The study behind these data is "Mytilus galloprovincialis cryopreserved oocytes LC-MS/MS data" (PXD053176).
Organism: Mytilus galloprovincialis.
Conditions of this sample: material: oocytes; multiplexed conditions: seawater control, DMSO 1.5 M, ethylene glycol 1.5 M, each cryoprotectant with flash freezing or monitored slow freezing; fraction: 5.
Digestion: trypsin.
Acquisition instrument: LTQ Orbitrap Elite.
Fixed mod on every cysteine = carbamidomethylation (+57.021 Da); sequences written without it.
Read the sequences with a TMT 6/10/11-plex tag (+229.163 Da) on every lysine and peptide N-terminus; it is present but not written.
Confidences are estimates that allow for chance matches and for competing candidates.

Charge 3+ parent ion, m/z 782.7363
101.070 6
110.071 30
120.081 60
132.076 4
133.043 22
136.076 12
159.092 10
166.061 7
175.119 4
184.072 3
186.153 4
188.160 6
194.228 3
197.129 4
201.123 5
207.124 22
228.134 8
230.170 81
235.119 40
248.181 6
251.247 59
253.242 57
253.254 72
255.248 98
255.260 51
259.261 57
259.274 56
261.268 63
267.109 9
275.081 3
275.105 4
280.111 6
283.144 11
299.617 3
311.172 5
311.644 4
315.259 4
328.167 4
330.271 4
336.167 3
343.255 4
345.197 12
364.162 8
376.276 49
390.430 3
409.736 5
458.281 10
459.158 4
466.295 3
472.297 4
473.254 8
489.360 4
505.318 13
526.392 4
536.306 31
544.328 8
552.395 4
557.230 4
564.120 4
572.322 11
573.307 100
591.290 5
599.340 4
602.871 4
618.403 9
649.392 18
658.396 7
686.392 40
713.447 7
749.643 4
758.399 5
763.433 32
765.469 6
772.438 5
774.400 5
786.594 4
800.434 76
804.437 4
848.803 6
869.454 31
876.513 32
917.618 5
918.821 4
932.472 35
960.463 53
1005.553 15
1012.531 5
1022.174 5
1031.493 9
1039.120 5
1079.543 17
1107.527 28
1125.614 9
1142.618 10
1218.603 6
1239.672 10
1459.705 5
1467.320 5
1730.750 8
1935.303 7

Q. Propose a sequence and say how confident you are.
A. LDDINCFPHELNLCK
Assignment confidence: almost certain

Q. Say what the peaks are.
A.
110.07  Imm-H
120.08  Imm-F
133.04  Imm-C(cam)
230.17  whole tag
315.26  a1
343.26  b1
364.16  int. PHE
376.28  y1
458.28  b2
536.31  y2
573.31  b3
591.29  int. PHELN
649.39  y3
658.40  a4
686.39  b4
763.43  y4
772.44  a5
800.43  b5
876.51  y5
932.47  a6
960.46  b6
1005.55  y6
1079.54  a7
1107.53  b7
1142.62  y7
1239.67  y8